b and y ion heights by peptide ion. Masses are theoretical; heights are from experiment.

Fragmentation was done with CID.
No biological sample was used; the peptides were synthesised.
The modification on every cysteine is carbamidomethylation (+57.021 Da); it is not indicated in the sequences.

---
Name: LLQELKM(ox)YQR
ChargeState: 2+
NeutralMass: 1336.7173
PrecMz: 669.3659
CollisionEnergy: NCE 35
mz: [355.234, 371.189, 466.241, 484.277, 518.281, 556.282, 582.310, 597.361, 613.276, 741.371, 854.455, 872.491, 983.498, 1111.556, 1163.613]
rel_int: [21, 14, 29, 29, 14, 64, 7, 21, 100, 64, 50, 14, 50, 21, 14]
assignment: ["b3", "y5 2+", "y3", "b4", "b8 2+", "y8 2+", "b9 2+", "b5", "y4", "y5", "y6", "b7", "y7", "y8", "b9"]

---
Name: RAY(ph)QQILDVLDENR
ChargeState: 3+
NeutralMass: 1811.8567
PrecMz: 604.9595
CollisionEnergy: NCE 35
mz: [175.119, 228.146, 289.162, 300.121, 323.661, 364.150, 373.196, 418.204, 420.692, 430.709, 471.175, 477.234, 487.251, 533.231, 534.747, 543.793, 584.282, 599.234, 640.824, 646.315, 671.852, 698.337, 727.292, 745.384, 762.858, 793.367, 819.880, 828.885, 840.376, 860.411, 953.460, 973.495, 1068.487, 1167.556]
rel_int: [2, 2, 5, 2, 1, 9, 4, 14, 49, 1, 2, 41, 13, 62, 49, 3, 100, 10, 91, 47, 4, 17, 11, 10, 14, 9, 7, 3, 17, 22, 5, 8, 9, 2]
assignment: ["y1", "b2", "y2", "b4 2+", "y5 2+", "b5 2+", "y6 2+", "y3", "b6 2+", "y7 2+", "b3", "b7 2+", "y8 2+", "y4", "b8 2+", "y9 2+", "b9 2+", "b4", "b10 2+", "y5", "y11 2+", "b11 2+", "b5", "y6", "b12 2+", "y12 2+", "b13 2+", "y13 2+", "b6", "y7", "b7", "y8", "b8", "b9"]

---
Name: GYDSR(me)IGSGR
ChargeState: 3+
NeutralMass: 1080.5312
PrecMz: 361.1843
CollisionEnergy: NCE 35
mz: [221.092, 245.143, 297.138, 319.172, 330.201, 336.119, 373.717, 376.194, 382.190, 431.230, 489.278, 593.268]
rel_int: [17, 1, 3, 3, 2, 7, 16, 7, 2, 100, 1, 2]
assignment: ["b2", "y5 2+", "b5 2+", "y3", "y6 2+", "b3", "y7 2+", "y4", "b7 2+", "y8 2+", "y5", "b5"]

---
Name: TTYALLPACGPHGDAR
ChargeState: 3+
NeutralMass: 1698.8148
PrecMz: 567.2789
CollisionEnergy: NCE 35
mz: [175.119, 203.103, 246.156, 366.166, 435.188, 437.203, 470.706, 519.233, 550.287, 555.263, 575.775, 632.317, 663.371, 667.835, 709.338, 727.840, 749.367, 799.891]
rel_int: [1, 4, 8, 3, 2, 8, 2, 100, 15, 3, 23, 25, 21, 18, 1, 4, 64, 5]
assignment: ["y1", "b2", "y2", "b3", "y8 2+", "b4", "y9 2+", "y10 2+", "b5", "y5", "y11 2+", "y12 2+", "b6", "y13 2+", "y7", "b14 2+", "y14 2+", "y15 2+"]

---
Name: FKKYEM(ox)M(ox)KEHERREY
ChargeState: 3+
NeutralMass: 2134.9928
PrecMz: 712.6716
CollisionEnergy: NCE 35
mz: [276.171, 312.167, 445.217, 567.329, 623.326, 696.372, 720.822, 785.343, 835.395, 866.875, 889.427, 930.922]
rel_int: [14, 7, 10, 3, 7, 3, 7, 10, 62, 83, 3, 100]
assignment: ["b2", "y4 2+", "y6 2+", "b4", "y4", "b5", "y10 2+", "y11 2+", "b12 2+", "y12 2+", "y6", "y13 2+"]

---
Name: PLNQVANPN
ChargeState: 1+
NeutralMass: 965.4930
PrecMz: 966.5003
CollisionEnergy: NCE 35
mz: [325.187, 453.246, 552.314, 623.351, 642.321, 737.394, 756.363, 834.447]
rel_int: [1, 5, 13, 17, 2, 100, 5, 18]
assignment: ["b3", "b4", "b5", "b6", "y6", "b7", "y7", "b8"]

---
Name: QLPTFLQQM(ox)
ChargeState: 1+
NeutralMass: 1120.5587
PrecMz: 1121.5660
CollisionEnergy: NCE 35
mz: [422.170, 440.250, 535.254, 587.319, 682.323, 700.403, 783.371, 828.461, 880.423, 956.520, 993.507]
rel_int: [7, 4, 7, 11, 11, 9, 1, 23, 100, 36, 2]
assignment: ["y3", "b4", "y4", "b5", "y5", "b6", "y6", "b7", "y7", "b8", "y8"]